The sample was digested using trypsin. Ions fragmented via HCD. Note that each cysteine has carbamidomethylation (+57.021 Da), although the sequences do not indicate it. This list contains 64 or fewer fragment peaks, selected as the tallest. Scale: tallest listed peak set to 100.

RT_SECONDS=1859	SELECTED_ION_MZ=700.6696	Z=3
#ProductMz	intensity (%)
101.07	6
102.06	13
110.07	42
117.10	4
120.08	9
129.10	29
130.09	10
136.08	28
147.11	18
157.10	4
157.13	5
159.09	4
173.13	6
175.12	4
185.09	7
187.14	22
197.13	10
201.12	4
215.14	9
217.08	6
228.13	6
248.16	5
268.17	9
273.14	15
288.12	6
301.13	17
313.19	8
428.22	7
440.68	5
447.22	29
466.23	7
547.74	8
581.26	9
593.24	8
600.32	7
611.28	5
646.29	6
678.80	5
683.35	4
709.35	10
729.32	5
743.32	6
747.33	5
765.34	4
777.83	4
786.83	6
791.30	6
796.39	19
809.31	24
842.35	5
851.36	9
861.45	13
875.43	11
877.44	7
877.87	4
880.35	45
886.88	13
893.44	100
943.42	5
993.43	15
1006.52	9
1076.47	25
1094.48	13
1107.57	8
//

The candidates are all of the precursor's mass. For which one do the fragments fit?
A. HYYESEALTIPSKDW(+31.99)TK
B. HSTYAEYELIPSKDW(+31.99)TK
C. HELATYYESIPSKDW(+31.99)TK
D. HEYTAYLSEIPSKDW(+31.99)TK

A

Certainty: fairly confident, 90%
Fragment matches:
102.06  imm E
110.07  imm H
129.10  y1-H2O
130.09  y1-NH3
136.08  imm Y
147.11  y1
157.10  internal PS-CO
159.09  imm W
185.09  internal PS
187.14  internal LT-CO
197.13  internal LT-H2O
215.14  internal LT
217.08  internal ES
248.16  y2
273.14  a2
288.12  b4-H2O^2
301.13  b2
313.19  internal PSK
428.22  internal PSKD
440.68  b7^2
447.22  y7^2
466.23  y3
547.74  b9^2
581.26  y4
593.24  b4
646.29  internal PSKDW(+31.99)
709.35  y5
747.33  internal PSKDW(+31.99)T
791.30  b6-H2O
796.39  y6
809.31  b6
875.43  y7-H2O
880.35  b7
893.44  y7
993.43  b8
1006.52  y8
1076.47  b9-H2O
1094.48  b9
1107.57  y9